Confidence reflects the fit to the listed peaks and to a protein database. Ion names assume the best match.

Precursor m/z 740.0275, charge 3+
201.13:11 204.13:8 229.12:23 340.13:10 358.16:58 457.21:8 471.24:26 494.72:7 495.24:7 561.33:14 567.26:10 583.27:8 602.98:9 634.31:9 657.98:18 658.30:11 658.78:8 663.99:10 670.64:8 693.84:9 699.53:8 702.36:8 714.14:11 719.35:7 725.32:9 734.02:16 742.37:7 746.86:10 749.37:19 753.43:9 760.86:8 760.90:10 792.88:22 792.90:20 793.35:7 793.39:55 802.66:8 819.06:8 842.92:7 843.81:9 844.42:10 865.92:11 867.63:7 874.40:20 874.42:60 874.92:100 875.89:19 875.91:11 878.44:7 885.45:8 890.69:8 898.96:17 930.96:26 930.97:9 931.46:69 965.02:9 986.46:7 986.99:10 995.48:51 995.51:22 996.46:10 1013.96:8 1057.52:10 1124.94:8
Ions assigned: y_5 (561.33), y_12^2 (749.37), y_13^2 (792.88), y_14^2 (874.42), y_15^2 (930.96), y_16^2 (995.48), y_16^3 (663.99), b_2 (229.12), b_3 (358.16), b_4 (471.24), b_5 (634.31), y_15-CH4SO^2 (898.96), y_16-H2O^2 (986.46), y_16-NH3^2 (986.99), prec-H2O^3 (734.02), int HM[+15.9949]LP (495.24), y_14^2 iso1 (874.92)
Top hit: DIELYSLC[+57.0215]EHHM[+15.9949]LPFIGK
Estimated probability: 0.90
Other contenders: none
Theoretical neutral mass: 2217.0598 Da | Bond coverage: 6 of 17 | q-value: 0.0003 | Protein match: GTP cyclohydrolase 1 (folE, A0ABY6HWY0) | Taxon: Candidatus Lokiarchaeum | Neutral mass: 2217.061 Da | Order taken from the database: D1-I2, L7-L13, P14-K18

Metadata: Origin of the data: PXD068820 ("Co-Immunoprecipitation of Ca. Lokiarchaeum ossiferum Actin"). The sample comes from Candidatus Lokiarchaeum ossiferum. Sample details: material: formaldehyde-crosslinked cell lysate; treatment: anti-Lokiactin antibody pull-down; extract: immunoprecipitation, on-bead digest. The digest was prepared with trypsin. Data acquired on timsTOF HT.